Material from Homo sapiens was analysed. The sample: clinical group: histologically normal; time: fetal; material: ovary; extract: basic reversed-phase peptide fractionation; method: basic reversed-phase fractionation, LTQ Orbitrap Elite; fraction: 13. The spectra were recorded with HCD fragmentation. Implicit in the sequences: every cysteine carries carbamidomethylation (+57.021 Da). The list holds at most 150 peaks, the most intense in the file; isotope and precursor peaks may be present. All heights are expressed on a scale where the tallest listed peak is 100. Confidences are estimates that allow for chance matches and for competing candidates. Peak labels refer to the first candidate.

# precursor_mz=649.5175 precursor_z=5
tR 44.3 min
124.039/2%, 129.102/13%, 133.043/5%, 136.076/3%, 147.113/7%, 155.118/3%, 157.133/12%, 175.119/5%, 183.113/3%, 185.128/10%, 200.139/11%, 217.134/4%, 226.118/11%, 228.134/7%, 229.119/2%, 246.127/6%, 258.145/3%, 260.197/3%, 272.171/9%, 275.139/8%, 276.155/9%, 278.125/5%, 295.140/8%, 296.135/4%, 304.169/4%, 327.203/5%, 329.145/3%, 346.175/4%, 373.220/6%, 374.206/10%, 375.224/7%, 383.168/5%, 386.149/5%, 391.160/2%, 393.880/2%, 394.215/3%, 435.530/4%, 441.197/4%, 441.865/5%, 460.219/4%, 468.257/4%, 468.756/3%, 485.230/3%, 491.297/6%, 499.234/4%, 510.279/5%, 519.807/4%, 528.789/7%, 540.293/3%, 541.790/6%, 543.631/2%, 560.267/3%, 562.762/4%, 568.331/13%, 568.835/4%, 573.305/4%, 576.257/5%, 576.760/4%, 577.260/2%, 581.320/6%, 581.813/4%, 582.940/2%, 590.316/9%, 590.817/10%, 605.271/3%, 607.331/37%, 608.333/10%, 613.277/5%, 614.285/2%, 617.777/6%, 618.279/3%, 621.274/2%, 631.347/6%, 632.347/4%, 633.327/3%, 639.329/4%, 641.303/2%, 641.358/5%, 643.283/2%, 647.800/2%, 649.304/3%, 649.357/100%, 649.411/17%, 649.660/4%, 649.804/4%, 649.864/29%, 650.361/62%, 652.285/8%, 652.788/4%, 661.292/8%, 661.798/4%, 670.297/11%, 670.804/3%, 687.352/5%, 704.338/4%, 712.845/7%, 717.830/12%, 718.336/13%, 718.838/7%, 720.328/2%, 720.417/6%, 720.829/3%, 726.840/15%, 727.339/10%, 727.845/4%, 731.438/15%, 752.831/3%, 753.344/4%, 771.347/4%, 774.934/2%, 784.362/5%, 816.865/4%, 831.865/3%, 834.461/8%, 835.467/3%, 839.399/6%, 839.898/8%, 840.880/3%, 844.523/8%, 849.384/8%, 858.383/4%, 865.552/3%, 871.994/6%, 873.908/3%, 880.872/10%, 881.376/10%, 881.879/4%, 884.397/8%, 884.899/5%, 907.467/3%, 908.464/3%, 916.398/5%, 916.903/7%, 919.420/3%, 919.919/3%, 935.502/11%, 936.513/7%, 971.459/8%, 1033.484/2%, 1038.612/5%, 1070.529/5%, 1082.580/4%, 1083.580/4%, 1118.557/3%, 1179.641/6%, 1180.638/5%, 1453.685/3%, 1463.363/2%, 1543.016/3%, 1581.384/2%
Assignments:
- 607.331: y5
- 726.840: b15++
- 718.336: b15-H2O++ M+1
- 717.830: b15-H2O++
- 935.502: y8
- 670.297: b14++
- 590.817: y10++ M+1
- 608.333: y5 M+1
- 727.339: b15++ M+1
- 272.171: y2
- 590.316: y10++
- 661.292: b14-H2O++
- 839.898: b17++ M+1
- 834.461: y7
- 718.838: b15-H2O++ M+2
- 936.513: y8 M+1
- 839.399: b17++
- 373.220: y3
- 541.790: y9++
- 1179.641: y10
- 720.417: y6
- 617.777: b13-H2O++
- 133.043: immonium C(cam)
- 386.149: internal-PQC
- 576.257: b12++
- 1180.638: y10 M+1
- 510.279: y4
- 613.277: b18+++
- 278.125: b3-H2O
- 383.168: b4
- 175.119: y1
- 296.135: b3
- 661.798: b14-H2O++ M+1
- 573.305: internal-PFTNL
- 727.845: b15++ M+2
- 460.219: internal-NPFT
- 346.175: internal-PFT
- 499.234: internal-LPQC
- 1083.580: y9 M+1
- 576.760: b12++ M+1
- 304.169: y5++
- 468.257: y8++
- 1082.580: y9
- 394.215: y10+++ M+1
- 835.467: y7 M+1
- 670.804: b14++ M+1
- 919.420: b18++
- 919.919: b18++ M+1
- 618.279: b13-H2O++ M+1
- 468.756: y8++ M+1
- 393.880: y10+++
- 621.274: b6
- 577.260: b12++ M+2
Likeliest peptide: SAHSTHAGHAGHTSLPQCINPFTNLPHTPR
P(correct): 0.99
Modified residues: only the fixed ones | Chemical formula: C139H211N47O42S | Monoisotopic mass: 3242.5540 Da | Precursor error: -0.9 ppm | Bond coverage: 18 of 29